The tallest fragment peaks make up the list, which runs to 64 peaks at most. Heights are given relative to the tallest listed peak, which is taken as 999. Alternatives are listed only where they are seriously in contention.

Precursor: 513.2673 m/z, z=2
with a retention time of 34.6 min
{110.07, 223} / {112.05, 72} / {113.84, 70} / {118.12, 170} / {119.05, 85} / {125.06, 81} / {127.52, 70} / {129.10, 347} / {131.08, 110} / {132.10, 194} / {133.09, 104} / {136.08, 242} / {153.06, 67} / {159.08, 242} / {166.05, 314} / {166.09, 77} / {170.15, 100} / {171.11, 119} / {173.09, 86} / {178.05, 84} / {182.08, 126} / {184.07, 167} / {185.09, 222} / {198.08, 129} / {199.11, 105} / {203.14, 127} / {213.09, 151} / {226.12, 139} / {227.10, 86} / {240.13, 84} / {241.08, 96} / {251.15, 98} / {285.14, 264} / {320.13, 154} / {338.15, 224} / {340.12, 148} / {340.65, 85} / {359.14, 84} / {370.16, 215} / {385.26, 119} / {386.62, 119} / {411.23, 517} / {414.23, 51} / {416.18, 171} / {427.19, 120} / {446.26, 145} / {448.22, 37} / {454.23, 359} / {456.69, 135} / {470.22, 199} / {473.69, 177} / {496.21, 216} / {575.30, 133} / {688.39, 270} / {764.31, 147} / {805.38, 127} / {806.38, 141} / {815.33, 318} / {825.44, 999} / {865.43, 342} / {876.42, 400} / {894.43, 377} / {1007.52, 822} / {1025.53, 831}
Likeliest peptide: EAHLEKDAL
Estimated probability: 99%
Modified residues: none
Calculated monoisotopic mass: 1024.5189 Da
Precursor mass error: +1.1 ppm
Share of listed intensity explained: 36%
Bonds covered: 6 of 8
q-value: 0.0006
Source protein: Bridge-like lipid transfer protein family member 3B (BLTP3B, A0JNW5)
Taxon: Homo sapiens
Neutral mass: 1024.520 Da
Fragment annotation:
y7: 825.44
p: 1025.53
b8-H2O: 876.42
b8: 894.43
y6: 688.39
b3: 338.15
immonium H: 110.07
y1: 132.10
b3-H2O: 320.13
y4: 446.26
b7-NH3: 806.38
b4^2: 226.12
y5: 575.30
b7-H2O: 805.38
y2: 203.14
a2: 173.09

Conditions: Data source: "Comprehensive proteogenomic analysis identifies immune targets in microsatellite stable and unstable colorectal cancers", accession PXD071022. Sample: Homo sapiens. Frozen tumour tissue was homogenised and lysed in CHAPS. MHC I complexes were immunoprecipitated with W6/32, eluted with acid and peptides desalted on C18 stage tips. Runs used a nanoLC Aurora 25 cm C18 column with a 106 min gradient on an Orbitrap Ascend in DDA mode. The sample: material: primary tumor tissue (rectum); clinical group: rectum adenocarcinoma; extract: HLA class I peptides (W6/32 immunoprecipitation). Protease: none. Acquired on Orbitrap Ascend.